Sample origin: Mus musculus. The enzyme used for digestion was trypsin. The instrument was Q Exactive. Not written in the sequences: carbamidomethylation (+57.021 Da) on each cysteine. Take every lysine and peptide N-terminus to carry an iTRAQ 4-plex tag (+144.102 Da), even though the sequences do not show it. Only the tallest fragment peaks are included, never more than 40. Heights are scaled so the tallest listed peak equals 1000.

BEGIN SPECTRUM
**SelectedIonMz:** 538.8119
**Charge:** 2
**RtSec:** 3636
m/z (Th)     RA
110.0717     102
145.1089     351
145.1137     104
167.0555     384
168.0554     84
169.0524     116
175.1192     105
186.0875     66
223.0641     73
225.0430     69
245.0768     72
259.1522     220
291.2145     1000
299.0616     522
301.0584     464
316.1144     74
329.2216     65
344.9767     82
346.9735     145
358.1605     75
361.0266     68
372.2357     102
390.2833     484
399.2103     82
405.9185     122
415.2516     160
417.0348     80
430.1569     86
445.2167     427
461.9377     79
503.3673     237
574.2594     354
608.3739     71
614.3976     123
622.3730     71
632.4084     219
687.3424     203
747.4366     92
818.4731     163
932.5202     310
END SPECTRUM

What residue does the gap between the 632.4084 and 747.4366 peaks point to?
The gap equals 115.0282 and corresponds to aspartate (D), which has a residue mass of 115.0269.

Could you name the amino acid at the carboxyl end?
K (lysine).

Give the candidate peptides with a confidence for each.
NADELVK
Assignment confidence: 99%

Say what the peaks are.
291.2145 -> y1 | 390.2833 -> y2 | 503.3673 -> y3 | 632.4084 -> y4 | 747.4366 -> y5 | 818.4731 -> y6 | 259.1522 -> b1 | 445.2167 -> b3 | 574.2594 -> b4 | 687.3424 -> b5 | 614.3976 -> y4-H2O | 245.0768 -> int(DE) | 316.1144 -> int(ADE) | 358.1605 -> int(DEL) | 145.1089 -> intact tag

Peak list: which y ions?
y1, y2, y3, y4, y5 and y6.